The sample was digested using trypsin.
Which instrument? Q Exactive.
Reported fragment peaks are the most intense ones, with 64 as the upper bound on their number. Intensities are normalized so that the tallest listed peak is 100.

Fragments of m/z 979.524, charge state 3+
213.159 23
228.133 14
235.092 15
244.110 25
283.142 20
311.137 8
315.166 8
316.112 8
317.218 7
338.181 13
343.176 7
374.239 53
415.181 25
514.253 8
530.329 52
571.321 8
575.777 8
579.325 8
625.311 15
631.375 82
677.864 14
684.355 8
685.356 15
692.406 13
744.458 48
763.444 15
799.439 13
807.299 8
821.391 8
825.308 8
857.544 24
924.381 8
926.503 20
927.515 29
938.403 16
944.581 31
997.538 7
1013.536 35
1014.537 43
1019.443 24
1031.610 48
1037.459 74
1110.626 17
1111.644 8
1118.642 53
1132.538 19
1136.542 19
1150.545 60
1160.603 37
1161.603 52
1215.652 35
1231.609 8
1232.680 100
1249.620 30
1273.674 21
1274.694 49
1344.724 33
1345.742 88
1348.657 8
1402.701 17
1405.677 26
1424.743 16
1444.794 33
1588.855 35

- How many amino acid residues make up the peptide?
  It contains 28 residues.

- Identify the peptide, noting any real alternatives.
  VILTM[+15.9949]C[+57.0215]SSELVVGWLNSSSLITGVGGIK
Est. probability: 0.99
Lower-ranked matches: none found

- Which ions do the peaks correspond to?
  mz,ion
1232.680,y13
631.375,y7
1037.459,b9
1150.545,b10
374.239,y4
1118.642,y12
530.329,y6
1031.610,y11
744.458,y8
1215.652,y13-17
1588.855,y16
944.581,y10
1249.620,b11
1019.443,b9-18
857.544,y9
213.159,b2
1132.538,b10-18
228.133,internal LN
821.391,b7
1231.609,b11-18
315.166,internal LNS
343.176,internal VGW
317.218,y3